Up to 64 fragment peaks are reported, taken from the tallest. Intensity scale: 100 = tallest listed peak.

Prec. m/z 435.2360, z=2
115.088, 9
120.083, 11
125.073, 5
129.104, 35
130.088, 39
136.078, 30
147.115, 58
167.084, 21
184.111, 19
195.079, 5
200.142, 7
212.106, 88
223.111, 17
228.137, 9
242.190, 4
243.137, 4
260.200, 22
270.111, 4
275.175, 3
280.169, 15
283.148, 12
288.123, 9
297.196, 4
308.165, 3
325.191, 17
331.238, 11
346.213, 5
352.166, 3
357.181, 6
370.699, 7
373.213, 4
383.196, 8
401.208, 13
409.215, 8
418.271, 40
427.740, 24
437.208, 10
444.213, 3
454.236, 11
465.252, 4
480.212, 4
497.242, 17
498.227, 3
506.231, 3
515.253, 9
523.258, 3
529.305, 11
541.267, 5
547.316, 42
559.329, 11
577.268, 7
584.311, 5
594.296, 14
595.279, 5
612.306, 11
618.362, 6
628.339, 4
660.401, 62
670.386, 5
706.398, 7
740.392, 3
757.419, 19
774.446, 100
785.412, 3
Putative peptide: YFNVAGAK, 0.99
Precursor mass error: +15.1 ppm
Cleavages seen: 5 of 7
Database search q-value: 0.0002
Observed mass: 868.457 Da
Order not fixed by the main ion series: N3-V4, G6-A7
Fragment ions: {"Imm-F": 120.083, "y1-18": 129.104, "y1-17": 130.088, "Imm-Y": 136.078, "y1": 147.115, "y2-18": 200.142, "int VAG": 228.137, "y3": 275.175, "y6(2+)": 280.169, "a2": 283.148, "y4": 346.213, "y6": 559.329, "y7": 706.398}

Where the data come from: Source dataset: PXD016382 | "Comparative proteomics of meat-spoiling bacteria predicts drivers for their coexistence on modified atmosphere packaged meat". The digest was prepared with trypsin. Precursors were fragmented using HCD; instrument: Q Exactive HF-X.